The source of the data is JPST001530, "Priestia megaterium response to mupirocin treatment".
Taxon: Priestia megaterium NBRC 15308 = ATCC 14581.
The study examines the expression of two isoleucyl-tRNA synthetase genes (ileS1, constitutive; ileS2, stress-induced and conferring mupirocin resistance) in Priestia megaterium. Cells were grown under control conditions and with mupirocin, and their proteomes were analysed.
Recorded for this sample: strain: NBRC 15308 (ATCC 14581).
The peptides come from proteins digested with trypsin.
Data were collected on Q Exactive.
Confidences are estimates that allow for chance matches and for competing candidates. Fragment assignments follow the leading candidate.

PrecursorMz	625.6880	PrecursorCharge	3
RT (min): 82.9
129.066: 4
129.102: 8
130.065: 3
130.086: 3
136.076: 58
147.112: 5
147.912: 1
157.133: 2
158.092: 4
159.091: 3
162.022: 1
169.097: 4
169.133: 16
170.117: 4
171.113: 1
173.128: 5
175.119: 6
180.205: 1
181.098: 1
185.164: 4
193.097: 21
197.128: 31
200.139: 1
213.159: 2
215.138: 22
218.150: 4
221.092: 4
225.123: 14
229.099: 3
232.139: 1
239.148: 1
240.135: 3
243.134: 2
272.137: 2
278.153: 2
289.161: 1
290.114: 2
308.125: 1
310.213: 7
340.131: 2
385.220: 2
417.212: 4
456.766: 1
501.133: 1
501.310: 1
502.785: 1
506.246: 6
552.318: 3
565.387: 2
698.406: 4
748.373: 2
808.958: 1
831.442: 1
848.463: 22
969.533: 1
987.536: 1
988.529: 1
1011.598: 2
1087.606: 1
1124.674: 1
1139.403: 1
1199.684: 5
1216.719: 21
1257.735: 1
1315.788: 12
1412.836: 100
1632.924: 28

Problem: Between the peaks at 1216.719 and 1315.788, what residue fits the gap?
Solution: With a residue mass of 99.068, valine (V) matches the gap of 99.069.

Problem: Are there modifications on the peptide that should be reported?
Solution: No, there is none to report.

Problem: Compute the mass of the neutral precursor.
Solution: The value is 1874.042 Da, the product of (m/z − 1.00728) and 3.

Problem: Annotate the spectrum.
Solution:
175.119,y1
232.139,y2
289.161,y3
501.310,y5
848.463,y8
502.785,y9++
552.318,y10++
1216.719,y11
1315.788,y12
1412.836,y13
1632.924,y15
243.134,b2
158.092,y1-NH3
272.137,y3-NH3
385.220,y4-NH3
831.442,y8-NH3
987.536,y9-NH3
1199.684,y11-NH3
698.406,y13-NH3++
225.123,b2-H2O
215.138,a2
169.133,internal PV-CO
171.113,internal IG
185.164,internal VL-CO
193.097,internal GY-CO
197.128,internal PV
213.159,internal VL
221.092,internal GY
310.213,internal PVL
417.212,internal GYPV
136.076,imm Y

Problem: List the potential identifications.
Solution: EIGYPVLVRPSYVLGGR
ID confidence: confident

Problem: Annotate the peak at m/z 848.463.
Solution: m/z 848.463 = y8; the last 8 residues (PSYVLGGR), charge 1+.

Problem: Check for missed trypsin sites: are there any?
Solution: None present.

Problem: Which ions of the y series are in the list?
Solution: y1, y2, y3, y5, y8, y9, y10, y11, y12, y13 and y15.

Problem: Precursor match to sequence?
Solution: The error is +0.4 ppm relative to the theoretical m/z of 625.6877.